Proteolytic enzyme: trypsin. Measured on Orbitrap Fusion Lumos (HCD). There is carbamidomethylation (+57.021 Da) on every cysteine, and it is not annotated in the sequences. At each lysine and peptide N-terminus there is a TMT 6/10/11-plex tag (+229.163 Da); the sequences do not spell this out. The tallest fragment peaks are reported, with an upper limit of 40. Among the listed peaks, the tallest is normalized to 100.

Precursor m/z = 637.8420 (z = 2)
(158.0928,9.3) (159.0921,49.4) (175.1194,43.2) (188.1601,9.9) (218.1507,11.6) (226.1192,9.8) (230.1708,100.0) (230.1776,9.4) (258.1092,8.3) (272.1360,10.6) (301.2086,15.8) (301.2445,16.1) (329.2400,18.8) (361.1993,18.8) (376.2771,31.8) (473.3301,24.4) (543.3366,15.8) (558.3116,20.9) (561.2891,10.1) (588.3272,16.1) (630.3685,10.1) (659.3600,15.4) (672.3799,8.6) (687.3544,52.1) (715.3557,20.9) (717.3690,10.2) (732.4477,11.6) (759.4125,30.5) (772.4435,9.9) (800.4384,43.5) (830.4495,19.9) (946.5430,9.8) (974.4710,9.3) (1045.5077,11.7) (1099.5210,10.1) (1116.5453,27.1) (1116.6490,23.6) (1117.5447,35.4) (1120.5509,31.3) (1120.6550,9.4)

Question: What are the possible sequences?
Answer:
1. AQEELWNR | firm

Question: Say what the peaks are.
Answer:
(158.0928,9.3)[y1-NH3] (159.0921,49.4)[immonium W] (175.1194,43.2)[y1] (188.1601,9.9)[?] (218.1507,11.6)[?] (226.1192,9.8)[?] (230.1708,100.0)[whole tag] (230.1776,9.4)[?] (258.1092,8.3)[?] (272.1360,10.6)[y2-NH3] (301.2086,15.8)[b1] (301.2445,16.1)[?] (329.2400,18.8)[?] (361.1993,18.8)[?] (376.2771,31.8)[?] (473.3301,24.4)[?] (543.3366,15.8)[?] (558.3116,20.9)[b3] (561.2891,10.1)[?] (588.3272,16.1)[y4] (630.3685,10.1)[?] (659.3600,15.4)[a4] (672.3799,8.6)[?] (687.3544,52.1)[b4] (715.3557,20.9)[?] (717.3690,10.2)[y5] (732.4477,11.6)[?] (759.4125,30.5)[?] (772.4435,9.9)[a5] (800.4384,43.5)[b5] (830.4495,19.9)[?] (946.5430,9.8)[?] (974.4710,9.3)[y7] (1045.5077,11.7)[?] (1099.5210,10.1)[?] (1116.5453,27.1)[?] (1116.6490,23.6)[?] (1117.5447,35.4)[?] (1120.5509,31.3)[?] (1120.6550,9.4)[?]